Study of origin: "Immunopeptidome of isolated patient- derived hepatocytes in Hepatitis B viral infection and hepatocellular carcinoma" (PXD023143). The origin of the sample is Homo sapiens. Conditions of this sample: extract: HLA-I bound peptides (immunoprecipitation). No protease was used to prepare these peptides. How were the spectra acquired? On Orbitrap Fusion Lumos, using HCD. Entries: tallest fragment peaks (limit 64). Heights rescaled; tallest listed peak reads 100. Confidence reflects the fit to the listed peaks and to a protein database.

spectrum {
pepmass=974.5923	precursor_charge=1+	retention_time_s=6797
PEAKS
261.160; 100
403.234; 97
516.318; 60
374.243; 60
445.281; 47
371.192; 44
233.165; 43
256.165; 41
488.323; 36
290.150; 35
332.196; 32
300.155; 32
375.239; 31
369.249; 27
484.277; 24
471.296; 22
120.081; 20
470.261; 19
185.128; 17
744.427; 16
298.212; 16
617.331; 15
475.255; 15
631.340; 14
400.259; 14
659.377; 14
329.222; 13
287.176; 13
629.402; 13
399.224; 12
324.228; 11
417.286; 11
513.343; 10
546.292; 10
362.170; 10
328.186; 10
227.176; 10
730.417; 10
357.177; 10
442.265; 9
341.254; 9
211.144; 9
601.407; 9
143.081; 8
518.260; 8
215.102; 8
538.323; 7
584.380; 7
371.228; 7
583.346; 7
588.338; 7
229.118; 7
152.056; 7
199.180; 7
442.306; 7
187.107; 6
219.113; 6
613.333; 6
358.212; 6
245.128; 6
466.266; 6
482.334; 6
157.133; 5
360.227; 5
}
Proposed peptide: FLIAALDVL, very strong, 98%
Modifications: none; Elemental formula: C48H79N9O12; Calculated mass: 973.5848 Da; Mass error: +0.2 ppm; Explained intensity: 50%; Bond coverage: 6 of 8; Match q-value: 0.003; Order not fixed by the main ion series: F1-L2, V8-L9
Fragment ions: b2 (261.160), b5 (516.318), b3 (374.243), b4 (445.281), internal AALD (371.192), a2 (233.165), internal IAA (256.165), a5 (488.323), internal ALD (300.155), internal LIAA (369.249), imm F (120.081), b7 (744.427), internal LIA (298.212), b6 (629.402), internal ALDV (399.224), a4 (417.286), y3-H2O (328.186), a6 (601.407), y6-H2O (583.346)